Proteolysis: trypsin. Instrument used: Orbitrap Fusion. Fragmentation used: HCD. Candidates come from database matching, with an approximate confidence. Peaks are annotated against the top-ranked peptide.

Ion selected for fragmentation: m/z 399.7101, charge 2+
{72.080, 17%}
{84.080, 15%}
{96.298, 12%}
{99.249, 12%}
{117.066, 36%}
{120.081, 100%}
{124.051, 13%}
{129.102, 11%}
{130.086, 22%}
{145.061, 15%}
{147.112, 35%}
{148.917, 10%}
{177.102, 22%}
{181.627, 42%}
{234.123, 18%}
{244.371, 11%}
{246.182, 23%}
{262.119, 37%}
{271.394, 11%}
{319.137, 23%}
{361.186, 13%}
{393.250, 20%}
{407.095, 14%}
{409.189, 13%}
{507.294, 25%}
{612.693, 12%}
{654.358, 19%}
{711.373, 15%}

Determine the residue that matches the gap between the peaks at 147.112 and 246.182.
The gap is 99.070, which matches valine (V), residue mass 99.068.

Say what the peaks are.
| m/z | ion |
|---|---|
| 147.112 | y1 |
| 246.182 | y2 |
| 393.250 | y3 |
| 507.294 | y4 |
| 654.358 | y5 |
| 711.373 | y6 |
| 145.061 | b2 |
| 129.102 | y1-H2O |
| 130.086 | y1-NH3 |
| 117.066 | a2 |
| 234.123 | int FN-CO |
| 262.119 | int FN |
| 319.137 | int GFN |
| 361.186 | int NFV |
| 409.189 | int FNF |
| 72.080 | imm V |
| 84.080 | imm K-NH3 |
| 120.081 | imm F |

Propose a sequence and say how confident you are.
SGFNFVK (almost certain, 99%)